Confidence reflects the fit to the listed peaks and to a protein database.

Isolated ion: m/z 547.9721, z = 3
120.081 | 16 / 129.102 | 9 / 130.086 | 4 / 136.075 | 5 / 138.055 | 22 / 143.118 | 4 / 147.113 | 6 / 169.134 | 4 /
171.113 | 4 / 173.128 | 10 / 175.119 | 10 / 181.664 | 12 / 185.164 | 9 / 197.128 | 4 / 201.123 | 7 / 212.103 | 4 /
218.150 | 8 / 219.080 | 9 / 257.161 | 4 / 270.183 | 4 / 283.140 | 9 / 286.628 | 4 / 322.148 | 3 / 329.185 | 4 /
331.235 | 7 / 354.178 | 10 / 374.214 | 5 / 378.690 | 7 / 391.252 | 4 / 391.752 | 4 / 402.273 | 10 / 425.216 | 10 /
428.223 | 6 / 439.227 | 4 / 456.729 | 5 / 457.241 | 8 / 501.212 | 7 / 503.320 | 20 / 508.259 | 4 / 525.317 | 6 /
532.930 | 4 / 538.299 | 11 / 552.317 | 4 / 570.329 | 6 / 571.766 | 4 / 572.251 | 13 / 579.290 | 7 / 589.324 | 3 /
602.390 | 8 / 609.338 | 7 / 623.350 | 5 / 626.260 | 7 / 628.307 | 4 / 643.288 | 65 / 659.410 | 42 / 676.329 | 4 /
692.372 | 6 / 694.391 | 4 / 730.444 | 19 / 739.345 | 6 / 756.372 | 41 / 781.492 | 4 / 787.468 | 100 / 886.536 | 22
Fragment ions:
129.102 y(1)-H2O
130.086 y(1)-NH3
147.113 y(1)
201.123 y(2)-NH3
212.103 internal PN
218.150 y(2)
219.080 b(2)
270.183 internal LVG
283.140 internal PNA
329.185 internal AGVT
331.235 y(3)
354.178 internal PNAA
402.273 y(4)
425.216 internal PNAAA
501.212 b(5)
503.320 y(5)
538.299 internal PNAAAL
572.251 b(6)
579.290 b(7)-CH4SO
602.390 y(6)
626.260 b(7)-NH3
643.288 b(7)
659.410 y(7)
692.372 b(8)-CH4SO
730.444 y(8)
739.345 b(8)-NH3
756.372 b(8)
787.468 y(9)
886.536 y(10)
Peptide call: AM[Oxidation]PNAAALVGAGVTALAK
Posterior probability: 0.99
PTMs: oxidation on M2 | Calculated mass: 1640.8920 Da | Intensity explained: 69% | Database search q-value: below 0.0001 | From protein: Pyrroline-5-carboxylate reductase (proC, P9WHU7) | Taxon: Mycobacterium tuberculosis | Precursor neutral mass: 1640.894 Da

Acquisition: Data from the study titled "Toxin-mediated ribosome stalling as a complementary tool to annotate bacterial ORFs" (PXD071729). The sample is from Mycobacterium tuberculosis H37Rv. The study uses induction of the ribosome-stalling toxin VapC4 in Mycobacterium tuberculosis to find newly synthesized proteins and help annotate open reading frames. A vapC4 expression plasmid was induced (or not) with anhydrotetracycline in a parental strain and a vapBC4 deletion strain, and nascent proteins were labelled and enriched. Proteins were proteolysed with trypsin. The spectra were recorded on Orbitrap Eclipse.